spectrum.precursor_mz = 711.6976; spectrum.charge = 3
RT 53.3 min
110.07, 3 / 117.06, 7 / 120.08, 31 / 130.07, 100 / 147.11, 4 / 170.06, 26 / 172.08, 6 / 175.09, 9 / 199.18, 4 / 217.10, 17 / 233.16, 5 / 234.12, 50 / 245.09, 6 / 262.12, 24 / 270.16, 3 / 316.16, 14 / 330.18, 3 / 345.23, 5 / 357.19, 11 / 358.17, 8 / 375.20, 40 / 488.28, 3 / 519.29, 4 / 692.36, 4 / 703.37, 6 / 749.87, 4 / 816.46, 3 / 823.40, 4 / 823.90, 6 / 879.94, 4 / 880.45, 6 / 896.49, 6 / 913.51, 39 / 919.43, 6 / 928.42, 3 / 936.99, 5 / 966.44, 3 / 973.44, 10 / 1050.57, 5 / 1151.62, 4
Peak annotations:
| m/z | ion |
|---|---|
| 110.07 | immonium H |
| 120.08 | immonium F |
| 147.11 | y1 |
| 234.12 | a2 |
| 245.09 | b2-NH3 |
| 262.12 | b2 |
| 357.19 | b3-H2O |
| 358.17 | b3-NH3 |
| 375.20 | b3 |
| 488.28 | b4 |
| 692.36 | y12(2+) |
| 703.37 | y6 |
| 749.87 | y13(2+) |
| 816.46 | y7 |
| 823.40 | b14(2+) |
| 823.90 | b14(2+) iso1 |
| 879.94 | y15(2+) |
| 880.45 | y15(2+) iso1 |
| 896.49 | y8-NH3 |
| 913.51 | y8 |
| 1050.57 | y9 |
| 1151.62 | y10 |
Best hit: NFLLFDMTTHPLTNNNIK, almost certain, 99%
Chemical formula: C96H149N25O28S; Monoisotopic mass: 2132.0725 Da; Matched intensity: 54%; Bond coverage: 12 of 17; Protein: Golgi phosphoprotein 3 (GOLPH3, Q9H4A6); Neutral mass: 2132.071 Da

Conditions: Sample species: Homo sapiens. Fragmentation mode: HCD.